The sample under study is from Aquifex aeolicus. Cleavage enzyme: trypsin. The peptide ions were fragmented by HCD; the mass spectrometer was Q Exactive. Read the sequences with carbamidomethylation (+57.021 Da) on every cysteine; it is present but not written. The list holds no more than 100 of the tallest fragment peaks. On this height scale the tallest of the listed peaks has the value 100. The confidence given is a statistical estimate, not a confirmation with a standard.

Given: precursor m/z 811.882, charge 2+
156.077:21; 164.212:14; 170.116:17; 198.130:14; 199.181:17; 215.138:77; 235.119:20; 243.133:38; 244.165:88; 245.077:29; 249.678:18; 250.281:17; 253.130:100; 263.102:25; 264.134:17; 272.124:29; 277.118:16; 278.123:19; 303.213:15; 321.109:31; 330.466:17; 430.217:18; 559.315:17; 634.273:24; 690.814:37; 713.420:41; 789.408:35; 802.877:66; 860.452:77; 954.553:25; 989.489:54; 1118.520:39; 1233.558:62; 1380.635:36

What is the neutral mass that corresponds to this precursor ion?
1621.749 Da = 2 × (m/z − 1.00728).

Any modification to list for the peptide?
No modifications to list.

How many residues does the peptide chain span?
The peptide is 13 residues long.

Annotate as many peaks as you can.
303.21 (y2 +RK), 789.41 (y6), 860.45 (y7 +A), 989.49 (y8 +E), 1118.52 (y9 +E), 1233.56 (y10 +D), 1380.64 (y11 +F), 690.81 (y11^2+), 243.13 (b2 +EL), 634.27 (b5 +FDE), 215.14 (a2), 802.88 (prec-18^2+), 245.08 (int DE), 263.10 (int FD)

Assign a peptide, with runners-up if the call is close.
ELFDEEAEDELRK
Reliability: almost certain, 98%
Other candidates: nothing close

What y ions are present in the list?
y2, y6, y7, y8, y9, y10 and y11.

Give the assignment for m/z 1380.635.
m/z 1380.635 is assigned as y11, that is, the last 11 residues (FDEEAEDELRK), charge 1+.

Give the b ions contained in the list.
b2 and b5.